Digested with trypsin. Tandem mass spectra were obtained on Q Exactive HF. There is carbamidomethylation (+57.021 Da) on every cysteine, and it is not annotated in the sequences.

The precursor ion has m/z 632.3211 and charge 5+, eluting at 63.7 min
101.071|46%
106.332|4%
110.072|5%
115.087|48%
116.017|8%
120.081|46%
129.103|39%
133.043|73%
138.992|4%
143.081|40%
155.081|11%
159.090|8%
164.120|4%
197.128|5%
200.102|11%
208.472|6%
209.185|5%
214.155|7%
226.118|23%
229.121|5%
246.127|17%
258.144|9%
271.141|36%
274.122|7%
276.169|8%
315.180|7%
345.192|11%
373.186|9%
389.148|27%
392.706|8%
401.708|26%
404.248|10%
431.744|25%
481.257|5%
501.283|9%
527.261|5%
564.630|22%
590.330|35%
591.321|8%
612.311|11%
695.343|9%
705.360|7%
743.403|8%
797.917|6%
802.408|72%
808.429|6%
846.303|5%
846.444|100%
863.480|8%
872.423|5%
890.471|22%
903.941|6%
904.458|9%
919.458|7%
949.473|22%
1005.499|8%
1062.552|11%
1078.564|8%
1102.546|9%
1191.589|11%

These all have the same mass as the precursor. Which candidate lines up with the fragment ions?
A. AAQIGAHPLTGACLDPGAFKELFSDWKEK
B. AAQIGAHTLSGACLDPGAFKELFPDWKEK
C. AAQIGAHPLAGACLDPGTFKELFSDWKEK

Option B: AAQIGAHTLSGACLDPGAFKELFPDWKEK. Matching the b and y ions to the spectrum gives 5 for A, 16 for B and 5 for C.

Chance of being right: 0.99
Peaks accounted for: 101.071 is immonium Q, 110.072 is immonium H, 115.087 is a2, 120.081 is immonium F, 129.103 is y1-H2O, 133.043 is immonium C(cam), 143.081 is b2, 155.081 is internal PG, 159.090 is immonium W, 200.102 is internal AQ, 226.118 is internal PGA, 246.127 is internal CL-CO, 258.144 is y2-H2O, 271.141 is b3, 274.122 is internal CL, 276.169 is internal FK, 315.180 is internal WK, 373.186 is internal PGAF, 389.148 is internal CLD, 392.706 is y6-H2O(2+), 401.708 is y6(2+), 404.248 is y3, 501.283 is internal PGAFK, 527.261 is internal PDWK, 564.630 is y14(3+), 590.330 is y4, 705.360 is y5, 797.917 is y13(2+), 802.408 is y6, 846.444 is y14(2+), 863.480 is b9, 903.941 is y15(2+), 949.473 is y7, 1062.552 is y8, 1078.564 is b12, 1191.589 is y9